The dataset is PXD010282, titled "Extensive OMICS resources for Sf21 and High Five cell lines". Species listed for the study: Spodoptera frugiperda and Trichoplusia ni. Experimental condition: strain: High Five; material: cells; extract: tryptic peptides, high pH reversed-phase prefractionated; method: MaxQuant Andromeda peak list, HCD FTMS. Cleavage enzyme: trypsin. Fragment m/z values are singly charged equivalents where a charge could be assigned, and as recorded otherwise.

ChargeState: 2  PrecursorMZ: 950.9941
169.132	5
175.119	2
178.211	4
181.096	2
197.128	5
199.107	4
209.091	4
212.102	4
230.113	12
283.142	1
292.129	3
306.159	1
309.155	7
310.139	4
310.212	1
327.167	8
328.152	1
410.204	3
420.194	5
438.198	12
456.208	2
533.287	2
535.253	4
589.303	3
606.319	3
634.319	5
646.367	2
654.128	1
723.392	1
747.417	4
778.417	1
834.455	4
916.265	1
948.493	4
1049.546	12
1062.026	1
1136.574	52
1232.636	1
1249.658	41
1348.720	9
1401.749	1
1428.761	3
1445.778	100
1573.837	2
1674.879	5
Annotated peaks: y_1 175.119, y_2 306.159, y_4 533.287, y_5 646.367, y_6 747.417, y_7 834.455, y_8 948.493, y_9 1049.546, y_10 1136.574, y_11 1249.658, y_12 1348.720, y_13 1445.778, y_13^2 723.392, y_14 1573.837, y_15 1674.879, b_3 328.152, b_4 456.208, y_11-NH3 1232.636, y_13-NH3 1428.761, y_14-H2O^2 778.417, b_2-H2O 209.091, b_3-H2O 310.139, b_4-H2O 438.198, b_5-H2O 535.253, b_6-H2O 634.319, a_2 199.107, int(PV-CO) 169.132, int(PV) 197.128, int(TQ-H2O) 212.102, int(TQ) 230.113, int(PTQ-H2O) 309.155, int(PVI) 310.212, int(PTQ) 327.167
Best hit: EPTQPVISTNSTILNMR
Conf.: very strong, 99%
Mods: none
Molecular formula: C80H137N23O28S
Monoisotopic mass: 1899.9724 Da
Share of listed intensity explained: 92%
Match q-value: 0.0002
Taxon: Trichoplusia ni
Order not shown by the fragments: E1-P2, L14-N15